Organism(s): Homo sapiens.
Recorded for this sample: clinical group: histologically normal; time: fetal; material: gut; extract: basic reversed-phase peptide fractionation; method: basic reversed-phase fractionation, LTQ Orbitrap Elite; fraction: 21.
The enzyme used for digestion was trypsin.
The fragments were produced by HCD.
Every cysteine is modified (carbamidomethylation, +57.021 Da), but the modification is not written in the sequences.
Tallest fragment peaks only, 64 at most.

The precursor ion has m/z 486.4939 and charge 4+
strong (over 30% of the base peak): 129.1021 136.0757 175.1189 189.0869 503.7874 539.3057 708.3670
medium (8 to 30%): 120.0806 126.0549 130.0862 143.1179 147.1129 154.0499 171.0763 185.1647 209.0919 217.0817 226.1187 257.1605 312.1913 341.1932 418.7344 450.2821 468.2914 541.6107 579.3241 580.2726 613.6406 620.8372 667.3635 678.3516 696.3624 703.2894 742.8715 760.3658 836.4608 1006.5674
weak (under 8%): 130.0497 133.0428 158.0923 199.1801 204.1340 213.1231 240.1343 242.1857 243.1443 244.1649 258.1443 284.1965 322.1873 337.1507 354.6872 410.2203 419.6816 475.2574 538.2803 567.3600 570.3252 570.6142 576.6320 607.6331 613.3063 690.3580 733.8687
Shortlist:
#1 SQ[Deamidated]NKEDYAGLKEEFRK (confidence 95%)
Mods: deamidation on Q2; Explained intensity: 64%; Bonds covered: 12 of 15; Protein match: Glutathione S-transferase omega-1 (GSTO1, P78417); Position in protein: 133-148; Organism: Homo sapiens; Neutral mass: 1941.946 Da; Stretches of unproven order: S1-Q2, G9-L10, F14-R15
Ion assignments:
129.1021  y1-H2O
708.3670  y5
136.0757  imm Y
189.0869  a2
539.3057  y9(2+)
503.7874  y8(2+)
703.2894  b6
836.4608  y6
579.3241  y4
742.8715  y12(2+)
418.7344  y6(2+)
217.0817  b2
147.1129  y1
450.2821  y3
678.3516  y11(2+)
620.8372  y10(2+)
120.0806  imm F
1006.5674  y8
130.0862  y1-NH3
240.1343  internal-KE-H2O
410.2203  y6-NH3(2+)
243.1443  internal-NK
690.3580  y5-H2O
538.2803  y13(3+)
354.6872  y5(2+)
733.8687  y12-H2O(2+)
258.1443  internal-KE
242.1857  internal-LK